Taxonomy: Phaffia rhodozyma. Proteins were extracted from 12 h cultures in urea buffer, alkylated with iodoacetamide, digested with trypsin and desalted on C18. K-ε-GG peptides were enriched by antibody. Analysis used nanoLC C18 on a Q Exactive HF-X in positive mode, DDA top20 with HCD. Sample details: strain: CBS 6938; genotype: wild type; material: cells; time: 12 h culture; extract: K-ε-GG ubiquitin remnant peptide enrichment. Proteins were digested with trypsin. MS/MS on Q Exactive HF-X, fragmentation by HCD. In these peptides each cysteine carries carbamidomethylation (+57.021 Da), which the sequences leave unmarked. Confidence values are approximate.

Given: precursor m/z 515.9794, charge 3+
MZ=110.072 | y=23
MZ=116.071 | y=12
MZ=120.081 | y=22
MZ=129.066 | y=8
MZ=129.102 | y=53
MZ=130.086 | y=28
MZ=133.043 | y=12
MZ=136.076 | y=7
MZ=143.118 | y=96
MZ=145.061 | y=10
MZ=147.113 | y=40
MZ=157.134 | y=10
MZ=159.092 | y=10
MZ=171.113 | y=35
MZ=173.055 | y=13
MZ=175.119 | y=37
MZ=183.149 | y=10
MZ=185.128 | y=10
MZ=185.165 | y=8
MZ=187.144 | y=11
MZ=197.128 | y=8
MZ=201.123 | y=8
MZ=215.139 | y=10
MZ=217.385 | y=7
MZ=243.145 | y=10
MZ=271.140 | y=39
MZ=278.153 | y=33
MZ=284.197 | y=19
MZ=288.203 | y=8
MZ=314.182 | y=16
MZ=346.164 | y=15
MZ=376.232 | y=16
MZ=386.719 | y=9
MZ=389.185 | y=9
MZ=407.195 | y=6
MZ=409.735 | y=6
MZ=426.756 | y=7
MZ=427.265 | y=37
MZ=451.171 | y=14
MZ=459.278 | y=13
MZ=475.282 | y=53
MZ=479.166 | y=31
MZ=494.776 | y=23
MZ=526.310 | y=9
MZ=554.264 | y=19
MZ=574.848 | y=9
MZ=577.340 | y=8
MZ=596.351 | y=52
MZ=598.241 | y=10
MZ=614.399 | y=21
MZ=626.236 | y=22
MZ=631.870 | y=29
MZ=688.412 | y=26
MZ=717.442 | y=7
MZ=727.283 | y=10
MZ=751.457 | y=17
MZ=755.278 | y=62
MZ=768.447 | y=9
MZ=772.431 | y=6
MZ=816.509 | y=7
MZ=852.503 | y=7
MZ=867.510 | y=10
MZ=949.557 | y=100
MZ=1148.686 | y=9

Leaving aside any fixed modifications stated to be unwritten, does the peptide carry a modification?
Yes, list a diglycine remnant of ubiquitin on K5.

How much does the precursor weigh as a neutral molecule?
1544.916 Da, where the mass equals 3 times (m/z − 1.00728).

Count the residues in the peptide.
It has 13 residues.

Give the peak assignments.
175.119 is y1+; 288.203 is y2+; 614.399 is y5+; 751.457 is y6+; 376.232 is y6++; 852.503 is y7+; 426.756 is y7++; 949.557 is y8+; 475.282 is y8++; 596.351 is y9++; 631.870 is y10++; 688.412 is y11++; 459.278 is y11+++; 171.113 is b2+; 284.197 is b3+; 143.118 is a2+; 157.134 is int LA-CO; 185.128 is int LA; 314.182 is int AK[+114.0429]; 427.265 is int LAK[+114.0429]; 110.072 is imm H

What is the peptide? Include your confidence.
GLLAK[+114.0429]PTHVNIIR - 99%